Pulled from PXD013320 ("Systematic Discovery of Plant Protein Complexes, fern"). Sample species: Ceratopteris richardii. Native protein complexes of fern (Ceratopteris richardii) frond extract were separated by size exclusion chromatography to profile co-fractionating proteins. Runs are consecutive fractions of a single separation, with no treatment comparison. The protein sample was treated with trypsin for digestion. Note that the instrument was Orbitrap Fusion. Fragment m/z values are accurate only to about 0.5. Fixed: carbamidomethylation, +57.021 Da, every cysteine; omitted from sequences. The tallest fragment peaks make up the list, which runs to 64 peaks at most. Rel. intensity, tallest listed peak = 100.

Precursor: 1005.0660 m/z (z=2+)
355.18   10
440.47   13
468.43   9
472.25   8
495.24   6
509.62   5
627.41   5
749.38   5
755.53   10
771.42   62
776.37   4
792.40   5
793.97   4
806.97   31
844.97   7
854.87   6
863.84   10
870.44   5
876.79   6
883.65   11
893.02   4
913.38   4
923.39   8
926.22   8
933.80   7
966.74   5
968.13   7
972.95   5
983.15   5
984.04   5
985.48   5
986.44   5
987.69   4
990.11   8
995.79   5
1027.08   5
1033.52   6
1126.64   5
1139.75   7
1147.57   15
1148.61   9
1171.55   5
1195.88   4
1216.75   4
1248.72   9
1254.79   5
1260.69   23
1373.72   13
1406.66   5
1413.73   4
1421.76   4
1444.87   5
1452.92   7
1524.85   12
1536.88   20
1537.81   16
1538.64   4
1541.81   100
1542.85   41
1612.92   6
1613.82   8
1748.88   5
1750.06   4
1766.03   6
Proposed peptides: {"LGLLAPALLNYDIFGGHPK": "very high, 99%"}
Modifications: none; Theoretical neutral mass: 2008.1146 Da; Precursor mass error: +1.4 ppm; Source protein: Uncharacterized protein (KP509_10G009200, A0A8T2TUS9); Species: Ceratopteris richardii; Neutral mass: 2008.117 Da; Residues the ladder does not order: L1-L3, I13-F14, G15-H17, P18-K19
Matched peaks: 1541.81 [y14]; 771.42 [y14²⁺]; 1542.85 [y14 isotope]; 806.97 [y15²⁺]; 1260.69 [y11]; 1147.57 [y10]; 440.47 [a5]; 1373.72 [y12]; 1524.85 [y14-NH3]; 883.65 [b17²⁺]; 755.53 [y7]; 863.84 [y16²⁺]; 1148.61 [y10 isotope]; 468.43 [b5]; 1613.82 [y15 isotope]; 1139.75 [b11]; 1612.92 [y15]; 1766.03 [b17]; 1033.52 [y9]; 495.24 [y5]; 870.44 [y8]; 749.38 [b8]; 1444.87 [y13]; 1748.88 [b17-NH3]; 1254.79 [b12]; 1750.06 [b17-NH3 isotope]